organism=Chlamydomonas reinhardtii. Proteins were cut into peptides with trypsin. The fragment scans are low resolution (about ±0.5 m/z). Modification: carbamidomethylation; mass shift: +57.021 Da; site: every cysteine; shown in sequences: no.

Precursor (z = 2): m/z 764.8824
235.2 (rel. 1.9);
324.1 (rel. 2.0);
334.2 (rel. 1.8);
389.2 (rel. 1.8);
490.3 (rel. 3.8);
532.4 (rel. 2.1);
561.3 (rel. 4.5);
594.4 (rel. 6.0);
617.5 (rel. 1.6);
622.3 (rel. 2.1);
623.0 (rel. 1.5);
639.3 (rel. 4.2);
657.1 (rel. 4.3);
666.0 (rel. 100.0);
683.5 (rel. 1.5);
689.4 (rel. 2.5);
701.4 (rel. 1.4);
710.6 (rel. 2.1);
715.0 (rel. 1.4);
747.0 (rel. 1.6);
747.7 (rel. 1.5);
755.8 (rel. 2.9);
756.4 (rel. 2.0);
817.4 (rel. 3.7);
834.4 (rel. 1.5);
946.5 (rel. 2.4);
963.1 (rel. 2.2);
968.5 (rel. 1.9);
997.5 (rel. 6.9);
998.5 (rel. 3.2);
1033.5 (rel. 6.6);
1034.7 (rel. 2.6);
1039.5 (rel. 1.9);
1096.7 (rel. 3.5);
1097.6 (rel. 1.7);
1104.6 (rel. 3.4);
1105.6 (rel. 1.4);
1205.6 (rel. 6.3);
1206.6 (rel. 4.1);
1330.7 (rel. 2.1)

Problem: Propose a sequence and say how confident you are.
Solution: VVPHVYCIGDANGK 99%

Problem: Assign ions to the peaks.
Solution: 389.2 (y4); 561.3 (y6); 997.5 (y9); 1096.7 (y10); 1330.7 (y12); 666.0 (y12++); 532.4 (b5); 817.4 (y8-NH3); 490.3 (y9-H2O++); 657.1 (y12-H2O++); 998.5 (y9 isotope); 1097.6 (y10 isotope)

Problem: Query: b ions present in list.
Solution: b5.

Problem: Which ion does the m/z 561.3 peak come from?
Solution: For m/z 561.3, the assignment is y6: the last 6 residues (GDANGK), charge 1+.

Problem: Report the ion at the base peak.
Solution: The peak at m/z 666.0 is y12++: the last 12 residues (PHVYCIGDANGK), charge 2+.

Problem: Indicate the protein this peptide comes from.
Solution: Dihydrolipoyl dehydrogenase (CHLRE_01g016514v5, A0A2K3E5S1), residues 400 to 413.